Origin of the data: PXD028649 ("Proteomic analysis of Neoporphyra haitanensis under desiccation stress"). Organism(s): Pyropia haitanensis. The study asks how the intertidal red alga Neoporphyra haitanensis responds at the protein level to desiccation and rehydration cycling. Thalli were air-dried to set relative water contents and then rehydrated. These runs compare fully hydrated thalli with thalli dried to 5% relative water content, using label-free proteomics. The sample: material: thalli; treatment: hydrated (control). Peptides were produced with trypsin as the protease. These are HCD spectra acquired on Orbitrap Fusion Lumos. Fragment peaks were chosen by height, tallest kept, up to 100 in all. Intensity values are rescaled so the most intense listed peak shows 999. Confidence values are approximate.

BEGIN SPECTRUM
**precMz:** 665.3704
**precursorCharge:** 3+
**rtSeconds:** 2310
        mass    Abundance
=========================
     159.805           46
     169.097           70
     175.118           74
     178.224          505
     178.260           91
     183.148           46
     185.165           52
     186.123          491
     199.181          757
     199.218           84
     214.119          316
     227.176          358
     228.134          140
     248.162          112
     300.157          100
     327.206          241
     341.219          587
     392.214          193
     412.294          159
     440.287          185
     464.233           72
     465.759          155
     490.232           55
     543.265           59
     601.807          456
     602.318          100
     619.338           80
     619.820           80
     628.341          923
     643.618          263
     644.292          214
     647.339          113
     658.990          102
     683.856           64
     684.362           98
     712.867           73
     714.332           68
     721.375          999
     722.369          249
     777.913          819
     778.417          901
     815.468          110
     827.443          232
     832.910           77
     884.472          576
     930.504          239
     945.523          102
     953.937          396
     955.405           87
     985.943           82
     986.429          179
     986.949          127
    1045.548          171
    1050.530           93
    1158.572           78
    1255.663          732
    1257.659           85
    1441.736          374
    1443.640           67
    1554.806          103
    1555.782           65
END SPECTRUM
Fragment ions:
248.162,y2 +TK
392.214,y4 +GS
815.468,y8
930.504,y9 +D
465.759,y9^2
1045.548,y10 +D
1255.663,y12 +PI
628.341,y12^2
1441.736,y14 +GE
721.375,y14^2
1554.806,y15 +I
777.913,y15^2
827.443,y16^2 +V
884.472,y17^2 +N
227.176,b2 +II
341.219,b3 +N
440.287,b4 +V
619.338,y12-H2O^2
619.820,y12-NH3^2
683.856,y13-H2O^2
712.867,y14-NH3^2
199.181,a2
412.294,a4
186.123,NV-CO internal
214.119,NV internal
228.134,IN internal
300.157,IGE internal
327.206,INV internal
684.362,y13-H2O^2 isotope
778.417,y15^2 isotope
Top hit: IINVIGEPIDDRGPIGSTK
Match probability: 99%
PTMs: none
Formula: C87H148N24O29
Intensity explained: 71%
Bonds covered: 10 of 18
Protein: Uncharacterized protein (I4F81_006437, A0ACC3C0N1)
Residues: 177-195
Precursor neutral mass: 1993.089 Da
Order not fixed by the main ion series: G6-E7, P8-I9, R12-I15, G16-S17, T18-K19